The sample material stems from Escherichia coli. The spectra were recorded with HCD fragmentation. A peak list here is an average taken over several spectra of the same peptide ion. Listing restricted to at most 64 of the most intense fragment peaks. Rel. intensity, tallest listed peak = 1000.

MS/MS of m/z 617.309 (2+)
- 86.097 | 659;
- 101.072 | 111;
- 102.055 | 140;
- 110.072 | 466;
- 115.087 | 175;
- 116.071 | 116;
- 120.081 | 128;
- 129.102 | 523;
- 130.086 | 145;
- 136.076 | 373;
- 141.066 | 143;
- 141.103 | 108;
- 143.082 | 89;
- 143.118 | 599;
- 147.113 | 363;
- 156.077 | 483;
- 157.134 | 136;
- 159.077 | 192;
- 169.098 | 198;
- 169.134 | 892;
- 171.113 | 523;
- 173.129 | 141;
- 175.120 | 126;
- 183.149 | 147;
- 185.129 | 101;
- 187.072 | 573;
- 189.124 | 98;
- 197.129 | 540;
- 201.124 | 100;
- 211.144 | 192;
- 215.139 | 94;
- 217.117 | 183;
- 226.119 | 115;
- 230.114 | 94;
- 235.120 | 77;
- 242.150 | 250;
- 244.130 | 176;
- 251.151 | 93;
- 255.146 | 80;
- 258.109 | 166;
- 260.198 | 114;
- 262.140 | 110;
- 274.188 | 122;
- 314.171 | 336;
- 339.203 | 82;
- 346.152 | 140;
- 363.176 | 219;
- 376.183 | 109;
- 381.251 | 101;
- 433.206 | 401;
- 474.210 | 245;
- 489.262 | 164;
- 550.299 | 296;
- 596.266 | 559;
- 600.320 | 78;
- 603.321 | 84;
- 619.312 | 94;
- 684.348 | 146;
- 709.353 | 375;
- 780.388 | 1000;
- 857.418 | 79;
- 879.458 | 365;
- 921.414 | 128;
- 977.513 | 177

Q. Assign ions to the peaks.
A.
y1+ +K	147.113
y2+ +D	262.140
y3+ +N	376.183
y4+ +G	433.206
y5+ +Y	596.266
y6+ +L	709.353
y7+ +A	780.388
y8+ +V	879.458
b2+ +AD	187.072
b3+ +A	258.109
y1-H2O+	129.102
y1-NH3+	130.086
y2-H2O+	244.130
a2+	159.077
a3+	230.114
int(APVA)	339.203
int(PVAL)	381.251
imm. L/I	86.097
imm. Y	136.076

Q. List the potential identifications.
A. ADAPVALYGNDK (99%)

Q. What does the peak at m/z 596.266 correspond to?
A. m/z 596.266 is labelled y5+, which refers to the last 5 residues (YGNDK), charge 1+.

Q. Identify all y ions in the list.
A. y1, y2, y3, y4, y5, y6, y7 and y8.

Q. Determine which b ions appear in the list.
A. b2 and b3.